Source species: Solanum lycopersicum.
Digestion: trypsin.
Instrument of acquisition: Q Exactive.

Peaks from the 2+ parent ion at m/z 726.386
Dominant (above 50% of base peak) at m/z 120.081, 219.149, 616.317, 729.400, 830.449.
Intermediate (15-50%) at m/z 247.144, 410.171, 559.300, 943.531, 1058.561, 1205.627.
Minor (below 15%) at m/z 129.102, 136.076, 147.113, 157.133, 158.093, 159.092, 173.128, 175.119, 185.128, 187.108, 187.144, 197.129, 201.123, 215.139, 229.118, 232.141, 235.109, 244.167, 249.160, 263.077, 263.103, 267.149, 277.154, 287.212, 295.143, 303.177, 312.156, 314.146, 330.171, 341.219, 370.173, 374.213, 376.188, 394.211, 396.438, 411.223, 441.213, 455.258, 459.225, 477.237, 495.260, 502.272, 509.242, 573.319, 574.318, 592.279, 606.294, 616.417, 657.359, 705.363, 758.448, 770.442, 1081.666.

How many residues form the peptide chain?
It contains 14 residues.

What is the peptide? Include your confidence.
VFFDLTIGGQAAGR (99%)

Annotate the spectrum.
120.08 is imm(F) | 158.09 is y1-17 | 175.12 is y1 | 187.14 is internal-LT-28 | 197.13 is internal-LT-18 | 201.12 is internal-DL-28 | 215.14 is internal-LT | 219.15 is a2 | 229.12 is internal-DL | 232.14 is y2 | 235.11 is internal-FD-28 | 247.14 is b2 | 263.10 is internal-FD | 267.15 is internal-FF-28 | 295.14 is internal-FF | 303.18 is y3 | 314.15 is internal-GGQA | 374.21 is y4 | 376.19 is internal-FDL | 394.21 is b3 | 410.17 is internal-FFD | 477.24 is internal-FDLT | 502.27 is y5 | 509.24 is b4 | 559.30 is y6 | 616.32 is y7 | 705.36 is b6-18 | 729.40 is y8 | 830.45 is y9 | 943.53 is y10 | 1058.56 is y11 | 1205.63 is y12

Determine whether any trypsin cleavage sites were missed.
Zero missed sites.

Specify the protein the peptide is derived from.
Peptidyl-prolyl cis-trans isomerase (LOC101254541, A0A3Q7JCM7), residues 6 to 19.

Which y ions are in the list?
y1, y2, y3, y4, y5, y6, y7, y8, y9, y10, y11 and y12.